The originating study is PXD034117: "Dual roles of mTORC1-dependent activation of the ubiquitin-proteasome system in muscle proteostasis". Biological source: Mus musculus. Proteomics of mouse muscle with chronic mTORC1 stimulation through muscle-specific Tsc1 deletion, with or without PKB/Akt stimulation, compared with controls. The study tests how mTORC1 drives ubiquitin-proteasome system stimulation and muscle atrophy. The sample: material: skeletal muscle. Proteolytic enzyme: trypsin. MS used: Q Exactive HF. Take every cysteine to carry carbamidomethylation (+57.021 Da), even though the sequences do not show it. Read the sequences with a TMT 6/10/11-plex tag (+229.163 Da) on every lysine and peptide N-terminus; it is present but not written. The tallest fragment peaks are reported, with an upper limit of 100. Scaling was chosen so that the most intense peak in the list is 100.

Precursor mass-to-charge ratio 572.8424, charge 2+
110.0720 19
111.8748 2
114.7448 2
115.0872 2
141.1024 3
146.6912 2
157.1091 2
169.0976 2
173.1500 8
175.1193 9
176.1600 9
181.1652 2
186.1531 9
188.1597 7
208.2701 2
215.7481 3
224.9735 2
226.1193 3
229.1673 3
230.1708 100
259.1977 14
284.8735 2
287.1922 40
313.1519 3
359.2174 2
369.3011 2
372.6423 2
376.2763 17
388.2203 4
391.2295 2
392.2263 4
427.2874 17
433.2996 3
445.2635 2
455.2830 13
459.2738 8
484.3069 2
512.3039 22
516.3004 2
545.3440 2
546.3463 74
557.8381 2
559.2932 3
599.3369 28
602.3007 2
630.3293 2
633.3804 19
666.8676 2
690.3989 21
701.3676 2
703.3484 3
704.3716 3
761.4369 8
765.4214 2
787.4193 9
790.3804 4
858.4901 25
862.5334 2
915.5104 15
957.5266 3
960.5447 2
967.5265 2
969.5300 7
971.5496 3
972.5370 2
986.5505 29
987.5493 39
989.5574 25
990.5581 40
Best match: GPGAQEK, uncertain, 50%; or GPAGQEK, outside chance, 25%; or another sequence or form, outside chance, 25%
Observed mass: 1143.670 Da
Identified fragments, assuming the first:
230.1708 → whole tag
287.1922 → b(1)
858.4901 → y(6)
512.3039 → b(4)
633.3804 → y(3)
376.2763 → y(1)
259.1977 → a(1)
761.4369 → y(5)
484.3069 → a(4)